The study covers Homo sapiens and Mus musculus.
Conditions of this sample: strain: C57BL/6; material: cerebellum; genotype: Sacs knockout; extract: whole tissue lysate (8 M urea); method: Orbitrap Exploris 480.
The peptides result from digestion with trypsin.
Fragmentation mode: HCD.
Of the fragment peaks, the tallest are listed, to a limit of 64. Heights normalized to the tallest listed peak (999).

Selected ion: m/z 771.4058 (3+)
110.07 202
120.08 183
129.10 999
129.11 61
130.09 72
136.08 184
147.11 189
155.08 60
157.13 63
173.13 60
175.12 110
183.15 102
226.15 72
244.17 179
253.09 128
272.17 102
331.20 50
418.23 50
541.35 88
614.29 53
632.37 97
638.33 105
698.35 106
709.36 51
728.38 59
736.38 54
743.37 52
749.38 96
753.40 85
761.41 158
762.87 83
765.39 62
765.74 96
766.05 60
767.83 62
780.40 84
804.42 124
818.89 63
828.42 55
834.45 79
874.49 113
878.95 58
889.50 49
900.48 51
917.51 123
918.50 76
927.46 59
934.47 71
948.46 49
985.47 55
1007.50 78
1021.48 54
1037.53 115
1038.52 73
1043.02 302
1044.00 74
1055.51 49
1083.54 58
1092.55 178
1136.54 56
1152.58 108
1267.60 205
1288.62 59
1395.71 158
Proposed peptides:
* KVAEQTFIKDDYLETISSPK (50%)
* KVAEQTFIKDDYLETLSSPK (50%)
Measured neutral mass: 2311.196 Da
Peak labels (top candidate):
110.07 202 unknown
120.08 183 Imm-F
129.10 999 y1-18
129.11 61 unknown
130.09 72 y1-17
136.08 184 Imm-Y
147.11 189 y1
155.08 60 unknown
157.13 63 unknown
173.13 60 unknown
175.12 110 unknown
183.15 102 unknown
226.15 72 y2-18
244.17 179 y2
253.09 128 unknown
272.17 102 unknown
331.20 50 y3
418.23 50 y4
541.35 88 unknown
614.29 53 unknown
632.37 97 y6
638.33 105 b11(2+)
698.35 106 y12(2+)
709.36 51 unknown
728.38 59 unknown
736.38 54 unknown
743.37 52 unknown
749.38 96 unknown
753.40 85 unknown
761.41 158 y7
762.87 83 unknown
765.39 62 precursor-18(3+)
765.74 96 precursor-17(3+)
766.05 60 unknown
767.83 62 unknown
780.40 84 unknown
804.42 124 b7
818.89 63 unknown
828.42 55 y14(2+)
834.45 79 unknown
874.49 113 y8
878.95 58 y15(2+)
889.50 49 unknown
900.48 51 b8-17
917.51 123 b8
918.50 76 unknown
927.46 59 unknown
934.47 71 y16-17(2+)
948.46 49 unknown
985.47 55 unknown
1007.50 78 y17(2+)
1021.48 54 unknown
1037.53 115 y9
1038.52 73 unknown
1043.02 302 y18(2+)
1044.00 74 unknown
1055.51 49 unknown
1083.54 58 b19(2+)
1092.55 178 y19(2+)
1136.54 56 unknown
1152.58 108 y10
1267.60 205 y11
1288.62 59 unknown
1395.71 158 y12